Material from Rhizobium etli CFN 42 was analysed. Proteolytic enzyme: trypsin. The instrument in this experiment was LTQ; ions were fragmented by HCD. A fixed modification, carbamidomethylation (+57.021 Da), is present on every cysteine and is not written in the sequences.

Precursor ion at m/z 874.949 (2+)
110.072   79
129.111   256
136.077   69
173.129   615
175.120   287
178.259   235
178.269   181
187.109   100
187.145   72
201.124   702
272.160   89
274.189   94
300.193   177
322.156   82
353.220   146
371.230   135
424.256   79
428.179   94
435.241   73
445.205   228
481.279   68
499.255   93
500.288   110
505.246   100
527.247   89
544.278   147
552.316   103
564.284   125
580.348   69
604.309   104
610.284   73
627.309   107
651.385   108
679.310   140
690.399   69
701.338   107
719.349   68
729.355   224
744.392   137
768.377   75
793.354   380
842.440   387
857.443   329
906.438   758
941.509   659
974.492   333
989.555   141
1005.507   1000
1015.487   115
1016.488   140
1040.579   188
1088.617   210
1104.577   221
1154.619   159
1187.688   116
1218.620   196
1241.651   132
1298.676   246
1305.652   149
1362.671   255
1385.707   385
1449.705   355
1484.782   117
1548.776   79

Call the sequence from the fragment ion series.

A precursor at m/z 874.949 with charge 2+ means a neutral mass of 1747.883 Da.

y-ion ladder, read starting at the C-terminus, from H2O plus a proton (19.018):
y1 175.120: +156.102 = R
y2 322.156: +147.036 = M(+15.99)
y3 435.241: +113.085 = L/I
y4 564.284: +129.043 = E
y5 679.310: +115.026 = D
y6 793.354: +114.044 = N
y7 906.438: +113.084 = L/I
y8 1005.507: +99.069 = V
y9 1104.577: +99.070 = V
y10 1218.620: +114.043 = N
y11 1305.652: +87.032 = S
y12 1362.671: +57.019 = G
y13 1449.705: +87.034 = S
y14 1548.776: +99.071 = V
Final y -> MH+: 200.11 = maybe L/I + S, or T + V; order not shown

The b ions, taken from the N-terminus, build up from a proton (1.007):
b2 201.124: +200.117 = maybe L/I + S, or T + V; order not shown
b3 300.193: +99.069 = V
b(n) 744.392: +444.199 = a gap of unknown composition

From these steps alone: <gap 200.117>VSGSNVVLNDELM(+15.99)R. Any L could be I.

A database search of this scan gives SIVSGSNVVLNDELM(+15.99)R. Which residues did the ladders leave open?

200.117 Da is SI, whose residues add up to 200.116.
Peptide mass: 1747.877 Da (calculated).

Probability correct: 99%
Marked peaks:
173.129  a2+
175.120  y1+
187.109  VS internal
201.124  b2+
300.193  b3+
322.156  y2+
435.241  y3+
500.288  y4-CH4SO+
544.278  y9-NH3++
564.284  y4+
627.309  b7-H2O+
679.310  y5+
729.355  y6-CH4SO+
744.392  b8+
793.354  y6+
842.440  y7-CH4SO+
906.438  y7+
941.509  y8-CH4SO+
1005.507  y8+
1040.579  y9-CH4SO+
1104.577  y9+
1154.619  y10-CH4SO+
1218.620  y10+
1241.651  y11-CH4SO+
1298.676  y12-CH4SO+
1305.652  y11+
1362.671  y12+
1385.707  y13-CH4SO+
1449.705  y13+
1484.782  y14-CH4SO+
1548.776  y14+